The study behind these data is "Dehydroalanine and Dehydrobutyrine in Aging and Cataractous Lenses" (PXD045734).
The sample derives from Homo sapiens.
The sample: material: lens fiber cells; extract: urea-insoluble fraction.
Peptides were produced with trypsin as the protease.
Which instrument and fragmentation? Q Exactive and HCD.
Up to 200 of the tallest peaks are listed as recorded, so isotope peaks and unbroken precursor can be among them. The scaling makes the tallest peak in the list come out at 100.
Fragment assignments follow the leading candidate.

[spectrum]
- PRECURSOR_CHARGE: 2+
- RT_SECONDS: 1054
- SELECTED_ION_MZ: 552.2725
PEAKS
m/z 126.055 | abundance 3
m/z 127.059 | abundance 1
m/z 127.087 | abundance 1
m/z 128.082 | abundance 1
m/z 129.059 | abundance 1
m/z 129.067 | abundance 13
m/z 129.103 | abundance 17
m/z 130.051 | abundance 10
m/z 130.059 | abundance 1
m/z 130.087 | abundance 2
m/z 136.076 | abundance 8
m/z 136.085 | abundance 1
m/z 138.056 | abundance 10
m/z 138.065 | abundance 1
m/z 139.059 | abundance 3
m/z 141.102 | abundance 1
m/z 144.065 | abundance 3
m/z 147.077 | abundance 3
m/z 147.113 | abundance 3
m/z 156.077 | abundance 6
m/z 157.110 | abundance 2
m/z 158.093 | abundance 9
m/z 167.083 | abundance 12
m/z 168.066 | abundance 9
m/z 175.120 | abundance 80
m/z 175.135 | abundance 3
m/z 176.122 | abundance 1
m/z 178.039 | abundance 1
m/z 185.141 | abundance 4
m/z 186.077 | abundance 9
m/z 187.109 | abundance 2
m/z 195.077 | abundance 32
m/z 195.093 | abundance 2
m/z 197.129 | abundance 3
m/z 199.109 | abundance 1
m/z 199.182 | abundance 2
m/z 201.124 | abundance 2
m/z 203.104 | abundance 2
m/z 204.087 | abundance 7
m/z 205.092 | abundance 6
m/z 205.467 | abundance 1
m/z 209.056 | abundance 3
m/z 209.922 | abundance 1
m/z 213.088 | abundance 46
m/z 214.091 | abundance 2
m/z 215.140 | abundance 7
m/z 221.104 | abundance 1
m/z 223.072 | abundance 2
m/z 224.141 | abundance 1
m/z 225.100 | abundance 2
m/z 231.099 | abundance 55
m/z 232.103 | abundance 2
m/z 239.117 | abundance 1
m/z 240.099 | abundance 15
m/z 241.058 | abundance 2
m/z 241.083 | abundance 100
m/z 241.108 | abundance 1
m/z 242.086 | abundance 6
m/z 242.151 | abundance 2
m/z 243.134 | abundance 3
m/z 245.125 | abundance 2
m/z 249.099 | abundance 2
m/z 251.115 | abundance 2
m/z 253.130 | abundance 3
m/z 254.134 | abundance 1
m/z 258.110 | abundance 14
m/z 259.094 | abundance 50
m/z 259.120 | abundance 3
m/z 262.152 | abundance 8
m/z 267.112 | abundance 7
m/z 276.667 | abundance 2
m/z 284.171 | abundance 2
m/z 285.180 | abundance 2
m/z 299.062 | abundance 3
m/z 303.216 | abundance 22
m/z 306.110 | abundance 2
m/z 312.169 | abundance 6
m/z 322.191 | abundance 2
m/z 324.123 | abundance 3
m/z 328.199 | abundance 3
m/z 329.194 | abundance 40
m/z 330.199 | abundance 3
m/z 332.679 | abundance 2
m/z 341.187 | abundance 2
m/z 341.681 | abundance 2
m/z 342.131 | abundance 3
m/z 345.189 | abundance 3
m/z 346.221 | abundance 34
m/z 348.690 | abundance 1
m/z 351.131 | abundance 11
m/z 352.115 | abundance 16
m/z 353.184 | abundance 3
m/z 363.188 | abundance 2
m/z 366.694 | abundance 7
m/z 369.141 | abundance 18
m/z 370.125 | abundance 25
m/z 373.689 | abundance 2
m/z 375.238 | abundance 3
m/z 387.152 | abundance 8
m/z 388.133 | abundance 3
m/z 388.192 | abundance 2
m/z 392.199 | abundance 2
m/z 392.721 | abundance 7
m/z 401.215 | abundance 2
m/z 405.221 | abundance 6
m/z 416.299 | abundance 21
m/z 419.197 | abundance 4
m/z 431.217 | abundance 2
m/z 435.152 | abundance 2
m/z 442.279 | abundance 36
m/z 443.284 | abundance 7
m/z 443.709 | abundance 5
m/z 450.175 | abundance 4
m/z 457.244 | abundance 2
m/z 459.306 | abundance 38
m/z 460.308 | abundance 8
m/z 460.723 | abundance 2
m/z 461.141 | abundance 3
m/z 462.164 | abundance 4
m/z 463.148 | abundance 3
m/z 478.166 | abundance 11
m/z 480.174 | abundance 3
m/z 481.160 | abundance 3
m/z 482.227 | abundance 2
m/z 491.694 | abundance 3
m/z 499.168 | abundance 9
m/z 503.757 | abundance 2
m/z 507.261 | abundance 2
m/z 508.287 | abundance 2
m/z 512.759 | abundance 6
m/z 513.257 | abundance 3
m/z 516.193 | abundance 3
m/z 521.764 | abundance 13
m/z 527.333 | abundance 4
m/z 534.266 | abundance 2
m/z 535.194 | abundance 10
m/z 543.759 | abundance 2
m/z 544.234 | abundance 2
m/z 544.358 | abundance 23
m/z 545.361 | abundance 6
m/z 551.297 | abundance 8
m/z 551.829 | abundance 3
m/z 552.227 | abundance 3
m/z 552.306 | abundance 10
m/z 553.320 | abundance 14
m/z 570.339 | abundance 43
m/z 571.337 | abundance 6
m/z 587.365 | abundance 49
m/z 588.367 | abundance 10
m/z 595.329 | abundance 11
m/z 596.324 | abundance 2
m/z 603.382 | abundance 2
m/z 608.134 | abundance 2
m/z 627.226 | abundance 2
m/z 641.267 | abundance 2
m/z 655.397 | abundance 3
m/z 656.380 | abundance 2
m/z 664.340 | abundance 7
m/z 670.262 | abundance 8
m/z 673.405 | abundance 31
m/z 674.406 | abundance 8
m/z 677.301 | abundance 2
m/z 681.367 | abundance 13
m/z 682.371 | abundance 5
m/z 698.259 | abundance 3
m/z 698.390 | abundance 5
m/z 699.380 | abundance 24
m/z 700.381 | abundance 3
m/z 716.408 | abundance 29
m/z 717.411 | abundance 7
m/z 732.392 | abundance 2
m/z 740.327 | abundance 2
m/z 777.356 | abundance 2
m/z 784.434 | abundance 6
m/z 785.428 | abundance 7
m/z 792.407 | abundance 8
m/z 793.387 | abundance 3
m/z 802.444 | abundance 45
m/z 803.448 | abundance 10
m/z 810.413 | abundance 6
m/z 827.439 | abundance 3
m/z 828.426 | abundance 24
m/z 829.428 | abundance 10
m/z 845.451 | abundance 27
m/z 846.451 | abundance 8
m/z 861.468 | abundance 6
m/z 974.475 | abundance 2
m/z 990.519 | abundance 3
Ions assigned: y1 at 175.120; y2 at 346.221; y3 at 459.306; y4 at 587.365; y5 at 716.408; y6 at 845.451; b2 at 259.094; b3 at 388.133; y1-H2O at 157.110; y1-NH3 at 158.093; y2-NH3 at 329.194; y3-NH3 at 442.279; y4-NH3 at 570.339; y5-NH3 at 699.380; y6-H2O at 827.439; y6-NH3 at 828.426; b2-H2O at 241.083; b3-H2O at 370.125; b4-H2O at 499.168; b5-H2O at 627.226; a2 at 231.099; prec-NH3++ at 543.759; int EQ-H2O at 240.099; int QL at 242.151; int EQ at 258.110; int EEQ-H2O at 369.141; int EEQ at 387.152; int EEEQ at 516.193; y1 13C at 176.122; a2 13C at 232.103; b2-H2O 13C at 242.086; y2-NH3 13C at 330.199; y3-NH3 13C at 443.284; y3 13C at 460.308; y4 13C at 588.367; y5-NH3 13C at 700.381; y5 13C at 717.411; y6-NH3 13C at 829.428; y6 13C at 846.451
Ranking: {"EEEEQLK[Carbamyl]R": "probable"}
Molecular formula: C44H74N14O19; Matched intensity: 50%; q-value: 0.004; Protein match: Gap junction alpha-3 protein (GJA3, Q9Y6H8); Residues whose order the peaks leave open: none